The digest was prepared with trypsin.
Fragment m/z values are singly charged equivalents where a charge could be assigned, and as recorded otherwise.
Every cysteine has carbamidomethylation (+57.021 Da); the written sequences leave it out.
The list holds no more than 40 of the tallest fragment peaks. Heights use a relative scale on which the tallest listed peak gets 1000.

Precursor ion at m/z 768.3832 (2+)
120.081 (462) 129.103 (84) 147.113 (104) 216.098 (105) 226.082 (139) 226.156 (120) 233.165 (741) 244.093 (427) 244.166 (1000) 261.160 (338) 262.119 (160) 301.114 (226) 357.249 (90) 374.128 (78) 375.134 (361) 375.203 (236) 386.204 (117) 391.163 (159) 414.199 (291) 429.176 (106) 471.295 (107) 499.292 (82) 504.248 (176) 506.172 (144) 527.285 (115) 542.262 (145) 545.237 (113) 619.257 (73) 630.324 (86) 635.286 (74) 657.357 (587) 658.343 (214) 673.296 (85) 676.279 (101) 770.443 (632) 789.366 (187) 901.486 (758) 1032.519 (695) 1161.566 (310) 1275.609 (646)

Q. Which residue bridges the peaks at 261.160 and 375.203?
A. The spacing comes out at 114.043. That corresponds to asparagine (N), residue mass 114.043.

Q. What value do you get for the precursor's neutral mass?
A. Subtract 1.00728 from the m/z and multiply the result by 2: 1534.752 Da.

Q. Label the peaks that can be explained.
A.
147.11 y1 +K
244.17 y2 +P
357.25 y3 +I
471.30 y4 +N
657.36 y6 +GE
770.44 y7 +I
901.49 y8 +M
1032.52 y9 +M
1161.57 y10 +E
1275.61 y11 +N
261.16 b2 +LF
375.20 b3 +N
504.25 b4 +E
635.29 b5 +M
129.10 y1-H2O
226.16 y2-H2O
233.17 a2
216.10 NE-CO internal
226.08 NE-H2O internal
244.09 NE internal
262.12 FN internal
301.11 GEN internal
375.13 NEM internal
391.16 FNE internal
414.20 IGEN internal
506.17 NEMM internal
120.08 imm(F)

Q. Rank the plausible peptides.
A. LFNEMMIGENIPK
Match probability: 99%

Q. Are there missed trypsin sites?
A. Zero.

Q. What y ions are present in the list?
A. y1, y2, y3, y4, y6, y7, y8, y9, y10 and y11.

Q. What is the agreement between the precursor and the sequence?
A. The error is -0.3 ppm relative to the theoretical m/z of 768.3835.